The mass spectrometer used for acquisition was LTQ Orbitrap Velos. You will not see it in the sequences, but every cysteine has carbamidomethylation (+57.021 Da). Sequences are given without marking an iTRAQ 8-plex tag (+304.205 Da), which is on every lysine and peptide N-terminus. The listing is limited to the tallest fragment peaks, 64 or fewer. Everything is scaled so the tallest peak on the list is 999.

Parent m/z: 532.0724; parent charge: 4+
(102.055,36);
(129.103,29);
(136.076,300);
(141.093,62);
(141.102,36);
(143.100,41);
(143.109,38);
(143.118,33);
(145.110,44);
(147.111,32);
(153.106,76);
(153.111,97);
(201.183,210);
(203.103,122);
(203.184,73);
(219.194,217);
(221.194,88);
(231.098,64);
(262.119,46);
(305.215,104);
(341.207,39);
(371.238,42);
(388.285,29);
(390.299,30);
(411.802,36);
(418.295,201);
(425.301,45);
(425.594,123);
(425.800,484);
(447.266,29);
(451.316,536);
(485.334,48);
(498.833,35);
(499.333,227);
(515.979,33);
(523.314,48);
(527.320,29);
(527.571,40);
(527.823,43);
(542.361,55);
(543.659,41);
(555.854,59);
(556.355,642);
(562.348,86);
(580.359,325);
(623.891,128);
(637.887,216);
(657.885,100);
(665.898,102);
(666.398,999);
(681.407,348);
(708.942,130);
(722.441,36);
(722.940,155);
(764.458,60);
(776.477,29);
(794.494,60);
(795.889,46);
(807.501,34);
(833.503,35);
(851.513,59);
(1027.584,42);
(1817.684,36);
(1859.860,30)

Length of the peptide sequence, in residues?
10 amino acid residues.

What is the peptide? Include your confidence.
LKFNYGLTEK
How sure: 0.99

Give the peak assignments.
102.06 -> E immonium, 136.08 -> Y immonium, 203.10 -> internal TE-CO, 231.10 -> internal TE, 262.12 -> internal FN, 305.22 -> intact tag, 341.21 -> y3++, 390.30 -> a1, 418.30 -> b1, 425.80 -> b2++, 451.32 -> y1, 499.33 -> b3++, 527.57 -> parent-H2O++++, 527.82 -> parent-H2O++++ iso1, 556.36 -> b4++, 562.35 -> y2-H2O, 580.36 -> y2, 637.89 -> b5++, 657.89 -> b6-NH3++, 666.40 -> b6++, 681.41 -> y3, 722.94 -> b7++, 764.46 -> b8-H2O++, 776.48 -> y4-H2O, 794.49 -> y4, 833.50 -> y5-H2O, 851.51 -> y5

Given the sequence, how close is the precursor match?
The computed m/z is 532.0751; the error is therefore -5.0 ppm.

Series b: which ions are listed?
b1, b2, b3, b4, b5, b6 and b7.

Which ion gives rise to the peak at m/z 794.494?
mz=794.494; ion=y4; description=the last 4 residues (LTEK), charge 1+

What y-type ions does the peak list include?
y1, y2, y3, y4 and y5.